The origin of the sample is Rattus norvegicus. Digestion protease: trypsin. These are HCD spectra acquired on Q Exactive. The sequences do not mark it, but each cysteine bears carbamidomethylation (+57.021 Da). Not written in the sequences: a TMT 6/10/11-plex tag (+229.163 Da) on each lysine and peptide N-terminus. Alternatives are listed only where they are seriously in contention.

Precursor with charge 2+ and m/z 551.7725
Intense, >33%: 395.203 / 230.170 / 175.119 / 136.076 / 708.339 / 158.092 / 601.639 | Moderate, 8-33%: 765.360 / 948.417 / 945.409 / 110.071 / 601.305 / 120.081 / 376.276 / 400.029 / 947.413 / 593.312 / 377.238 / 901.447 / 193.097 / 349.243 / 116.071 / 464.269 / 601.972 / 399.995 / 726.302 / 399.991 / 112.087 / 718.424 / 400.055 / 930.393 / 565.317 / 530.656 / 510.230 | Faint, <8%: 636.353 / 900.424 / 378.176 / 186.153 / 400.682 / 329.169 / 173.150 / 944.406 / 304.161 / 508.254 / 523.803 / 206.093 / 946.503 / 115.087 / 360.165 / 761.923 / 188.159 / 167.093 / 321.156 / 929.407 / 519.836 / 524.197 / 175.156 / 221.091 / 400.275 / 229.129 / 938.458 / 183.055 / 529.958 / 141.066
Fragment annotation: {"y1 +R": 175.119, "y3 +GY": 395.203, "y4 +D": 510.230, "y6 +SE": 726.302, "b1 +F": 377.238, "b2 +S": 464.269, "b3 +E": 593.312, "b4 +D": 708.339, "b5 +G": 765.360, "y1-NH3": 158.092, "y2-NH3": 321.156, "y3-NH3": 378.176, "a1": 349.243, "a3": 565.317, "internal GY-CO": 193.097, "internal GY": 221.091, "imm. R-NH3": 112.087, "imm. F": 120.081, "imm. Y": 136.076, "tag ion": 230.170}
Hits:
- FSEDGYR [near certain]
Modified residues: only the fixed ones | Formula: C46[13C]4H72N11[15N]O16 | Precursor mass error: +1.0 ppm | Bond coverage: 6 of 6 | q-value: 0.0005 | Precursor neutral mass: 1101.530 Da | Order not fixed by the main ion series: none